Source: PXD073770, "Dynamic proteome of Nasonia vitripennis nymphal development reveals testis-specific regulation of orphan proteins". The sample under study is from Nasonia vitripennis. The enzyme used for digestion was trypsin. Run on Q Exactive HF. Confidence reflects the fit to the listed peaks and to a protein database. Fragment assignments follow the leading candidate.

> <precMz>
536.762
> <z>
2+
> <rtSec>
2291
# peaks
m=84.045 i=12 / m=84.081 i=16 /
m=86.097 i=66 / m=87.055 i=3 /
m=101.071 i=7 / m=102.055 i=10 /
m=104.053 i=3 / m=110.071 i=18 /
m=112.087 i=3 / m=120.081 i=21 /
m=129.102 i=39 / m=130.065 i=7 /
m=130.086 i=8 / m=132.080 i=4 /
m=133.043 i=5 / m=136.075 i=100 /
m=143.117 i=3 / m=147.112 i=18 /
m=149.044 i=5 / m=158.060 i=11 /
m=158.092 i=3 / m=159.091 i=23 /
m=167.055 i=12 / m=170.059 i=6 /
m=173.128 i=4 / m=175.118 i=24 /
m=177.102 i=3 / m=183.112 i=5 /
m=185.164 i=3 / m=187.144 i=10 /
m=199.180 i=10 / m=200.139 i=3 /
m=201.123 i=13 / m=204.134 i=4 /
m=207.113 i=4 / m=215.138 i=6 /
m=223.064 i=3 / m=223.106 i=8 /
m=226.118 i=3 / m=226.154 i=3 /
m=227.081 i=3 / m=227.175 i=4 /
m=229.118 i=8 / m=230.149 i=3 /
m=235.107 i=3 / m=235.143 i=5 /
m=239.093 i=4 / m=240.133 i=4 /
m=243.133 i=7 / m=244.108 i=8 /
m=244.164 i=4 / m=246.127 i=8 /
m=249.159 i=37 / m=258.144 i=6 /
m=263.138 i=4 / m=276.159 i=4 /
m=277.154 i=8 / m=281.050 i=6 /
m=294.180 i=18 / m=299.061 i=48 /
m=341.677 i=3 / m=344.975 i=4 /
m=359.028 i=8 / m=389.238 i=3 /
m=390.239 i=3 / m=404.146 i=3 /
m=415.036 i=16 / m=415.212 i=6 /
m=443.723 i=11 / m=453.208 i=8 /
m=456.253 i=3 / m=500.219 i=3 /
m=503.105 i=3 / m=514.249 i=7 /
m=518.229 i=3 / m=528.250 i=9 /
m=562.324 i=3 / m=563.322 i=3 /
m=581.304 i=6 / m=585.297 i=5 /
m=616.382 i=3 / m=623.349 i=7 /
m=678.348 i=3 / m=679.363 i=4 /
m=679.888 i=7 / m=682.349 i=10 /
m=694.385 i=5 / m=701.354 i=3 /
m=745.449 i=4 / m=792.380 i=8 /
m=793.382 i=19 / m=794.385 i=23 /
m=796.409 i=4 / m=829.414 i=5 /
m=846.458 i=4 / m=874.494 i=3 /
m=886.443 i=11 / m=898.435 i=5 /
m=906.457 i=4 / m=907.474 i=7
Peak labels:
  175.118 y1 +R
  453.208 y3 +YD
  581.304 y4 +K
  682.349 y5 +T
  341.677 y5^2
  829.414 y6 +F
  415.212 y6^2
  886.443 y7 +G
  443.723 y7^2
  244.108 b2 +WG
  158.092 y1-NH3
  528.250 parent-NH3^2
  84.081 K-NH3 immonium
  112.087 R-NH3 immonium
  120.081 F immonium
  136.075 Y immonium
  159.091 W immonium
Ranked matches:
1. WGFTKYDR: near certain
Bonds covered: 6 of 7; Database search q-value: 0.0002; Species: Nasonia vitripennis; Precursor neutral mass: 1071.509 Da; Residues whose order the peaks leave open: Y6-D7